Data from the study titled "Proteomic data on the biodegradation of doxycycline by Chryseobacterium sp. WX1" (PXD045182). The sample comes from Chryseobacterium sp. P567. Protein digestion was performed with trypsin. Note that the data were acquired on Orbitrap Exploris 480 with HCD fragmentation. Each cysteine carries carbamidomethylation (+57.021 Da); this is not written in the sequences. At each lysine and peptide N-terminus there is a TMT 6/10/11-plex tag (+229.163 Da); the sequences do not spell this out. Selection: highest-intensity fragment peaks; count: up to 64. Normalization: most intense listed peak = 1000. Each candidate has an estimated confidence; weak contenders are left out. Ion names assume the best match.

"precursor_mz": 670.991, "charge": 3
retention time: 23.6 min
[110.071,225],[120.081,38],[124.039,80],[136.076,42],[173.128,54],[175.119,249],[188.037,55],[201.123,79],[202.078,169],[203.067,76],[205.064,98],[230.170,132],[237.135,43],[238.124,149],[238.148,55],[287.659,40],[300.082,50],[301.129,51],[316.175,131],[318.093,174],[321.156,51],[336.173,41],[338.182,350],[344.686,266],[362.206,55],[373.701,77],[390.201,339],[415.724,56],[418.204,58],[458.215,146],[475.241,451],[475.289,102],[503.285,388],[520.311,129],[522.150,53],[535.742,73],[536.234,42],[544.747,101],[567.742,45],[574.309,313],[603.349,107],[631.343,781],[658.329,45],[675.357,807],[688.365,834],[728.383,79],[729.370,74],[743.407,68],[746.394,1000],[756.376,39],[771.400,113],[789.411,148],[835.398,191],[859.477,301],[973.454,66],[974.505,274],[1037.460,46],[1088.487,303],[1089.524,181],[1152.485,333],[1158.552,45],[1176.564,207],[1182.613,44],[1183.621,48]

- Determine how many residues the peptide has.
  The peptide is 15 residues long.

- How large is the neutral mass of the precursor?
  Computed: 2009.951 Da. Method: (m/z − 1.00728) × 3.

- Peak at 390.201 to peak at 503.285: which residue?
  The match is leucine or isoleucine (L/I): gap 113.084, residue mass 113.084.

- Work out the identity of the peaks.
  y1 at 175.119, y2 at 338.182, y3 at 475.241, y3^2+ at 238.124, y4 at 574.309, y4^2+ at 287.659, y5 at 675.357, y6 at 746.394, y6^2+ at 373.701, y7 at 859.477, y8 at 974.505, y9 at 1089.524, y10 at 1176.564, b1 at 390.201, b2 at 503.285, b3 at 631.343, b4 at 688.365, b5 at 835.398, b7 at 1037.460, b8 at 1152.485, y2-NH3 at 321.156, y3-NH3 at 458.215, y5-NH3 at 658.329, y6-H2O at 728.383, y6-NH3 at 729.370, y10-H2O at 1158.552, b5-CH4SO at 771.400, b8-CH4SO at 1088.487, a1 at 362.206, a2 at 475.289, a3 at 603.349, internal TV-CO at 173.128, internal TV at 201.123, internal SD at 203.067, internal GM[Oxidation] at 205.064, internal VH at 237.135, internal SDD-H2O at 300.082, internal HY at 301.129, internal SDD at 318.093, immonium H at 110.071, immonium Y at 136.076, tag ion at 230.170

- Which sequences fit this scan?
  CLQGM[Oxidation]SDDLATVHYR [99%]

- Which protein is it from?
  Transketolase (EU348_10100, A0A411DMD5, Chryseobacterium indologenes), residues 562 to 576.

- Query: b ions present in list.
  b1, b2, b3, b4, b5, b7 and b8.